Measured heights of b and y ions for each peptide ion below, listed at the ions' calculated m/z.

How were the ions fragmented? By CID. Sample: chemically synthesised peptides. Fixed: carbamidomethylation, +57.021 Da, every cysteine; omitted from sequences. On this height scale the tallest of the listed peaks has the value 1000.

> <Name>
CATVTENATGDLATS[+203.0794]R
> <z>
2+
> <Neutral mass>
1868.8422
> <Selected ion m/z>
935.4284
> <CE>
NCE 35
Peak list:
333.123   140 "b3" / 432.191   180 "b4" / 465.230   140 "y2" /
512.251   50 "y8^2" / 533.239   300 "b5" / 547.770   670 "y9^2" /
566.278   220 "y3" / 604.791   40 "y10^2" / 637.315   350 "y4" /
662.281   540 "b6" / 669.313   40 "y11^2" / 719.836   980 "y12^2" /
750.399   390 "y5" / 769.371   60 "y13^2" / 776.324   200 "b7" /
819.894   650 "y14^2" / 847.361   530 "b8" / 855.413   70 "y15^2" /
865.426   70 "y6" / 922.448   220 "y7" / 948.409   340 "b9" /
1005.431   580 "b10" / 1023.495   210 "y8" / 1094.532   180 "y9" /
1120.458   560 "b11" / 1208.575   430 "y10" / 1233.542   840 "b12" /
1304.579   1000 "b13" / 1337.618   50 "y11" / 1405.626   330 "b14" /
1438.666   210 "y12" / 1695.738   40 "b15" / 1709.819   90 "y15"

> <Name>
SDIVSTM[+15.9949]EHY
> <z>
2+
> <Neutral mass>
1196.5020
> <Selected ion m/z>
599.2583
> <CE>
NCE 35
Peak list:
182.081   40 "y1" / 203.066   20 "b2" / 316.150   420 "b3" /
319.140   30 "y2" / 415.219   350 "b4" / 441.687   20 "y7^2" /
448.183   60 "y3" / 498.229   230 "y8^2" / 502.251   70 "b5" /
508.721   260 "b9^2" / 555.742   150 "y9^2" / 696.266   160 "y5" /
750.334   40 "b7" / 783.298   1000 "y6" / 882.366   430 "y7" /
995.450   50 "y8" / 1016.435   40 "b9"

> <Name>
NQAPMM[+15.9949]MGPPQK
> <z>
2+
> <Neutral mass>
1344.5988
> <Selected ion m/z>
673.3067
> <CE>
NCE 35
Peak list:
243.109   190 "b2" / 314.146   270 "b3" / 372.224   30 "y3" /
411.199   30 "b4" / 468.211   30 "y8^2" / 469.277   120 "y4" /
516.737   120 "y9^2" / 526.298   160 "y5" / 542.239   240 "b5" /
552.256   170 "y10^2" / 616.285   70 "y11^2" / 657.339   50 "y6" /
804.374   50 "y7" / 820.315   50 "b7" / 877.336   60 "b8" /
935.415   20 "y8" / 974.389   20 "b9" / 1032.468   1000 "y9" /
1071.442   30 "b10" / 1103.505   530 "y10" / 1199.501   60 "b11"

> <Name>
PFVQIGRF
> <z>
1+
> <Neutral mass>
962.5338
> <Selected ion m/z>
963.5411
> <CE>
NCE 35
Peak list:
322.187   30 "y2" / 344.197   120 "b3" / 379.209   30 "y3" /
472.255   390 "b4" / 492.293   50 "y4" / 585.340   360 "b5" /
620.352   50 "y5" / 642.361   70 "b6" / 719.420   100 "y6" /
798.462   1000 "b7" / 866.488   70 "y7"